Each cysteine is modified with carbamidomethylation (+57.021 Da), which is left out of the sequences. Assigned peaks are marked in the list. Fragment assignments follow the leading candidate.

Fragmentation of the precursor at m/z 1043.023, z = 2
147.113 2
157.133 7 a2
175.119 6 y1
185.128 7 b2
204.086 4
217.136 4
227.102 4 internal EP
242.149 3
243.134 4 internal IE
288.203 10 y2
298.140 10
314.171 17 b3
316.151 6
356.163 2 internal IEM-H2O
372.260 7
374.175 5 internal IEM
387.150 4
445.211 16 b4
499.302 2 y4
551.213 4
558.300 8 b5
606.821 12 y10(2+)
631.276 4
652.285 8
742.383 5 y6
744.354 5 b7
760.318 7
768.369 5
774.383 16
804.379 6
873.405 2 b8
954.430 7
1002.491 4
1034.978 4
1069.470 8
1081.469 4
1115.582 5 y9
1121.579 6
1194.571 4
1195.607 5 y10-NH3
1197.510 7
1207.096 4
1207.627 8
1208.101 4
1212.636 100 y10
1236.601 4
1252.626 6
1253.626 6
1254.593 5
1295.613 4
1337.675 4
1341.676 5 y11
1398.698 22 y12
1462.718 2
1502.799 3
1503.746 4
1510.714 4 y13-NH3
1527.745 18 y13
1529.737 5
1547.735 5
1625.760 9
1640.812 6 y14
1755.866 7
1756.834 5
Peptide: AIEMIEGEPPYLNENPLR
Estimated probability: 99%
Alternatives: n/a
Calculated monoisotopic mass: 2084.0248 Da
Share of listed intensity explained: 56%
Bonds covered: 12 of 17
Protein match: Serine/threonine-protein kinase PAK 1 (PAK1, Q13153)
Organism: Homo sapiens
Observed mass: 2084.031 Da
Residues whose order the peaks leave open: A1-I2, P10-L12, N13-E14, N15-P16

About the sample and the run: Biological source: Homo sapiens. Sample conditions: material: peripheral blood mononuclear cell nuclear extract; treatment: none (nuclear proteome); extract: nuclear extract, FASP digest; method: label-free, SAX fractionation; fraction: SAX pH 3. Fragmentation was carried out by HCD.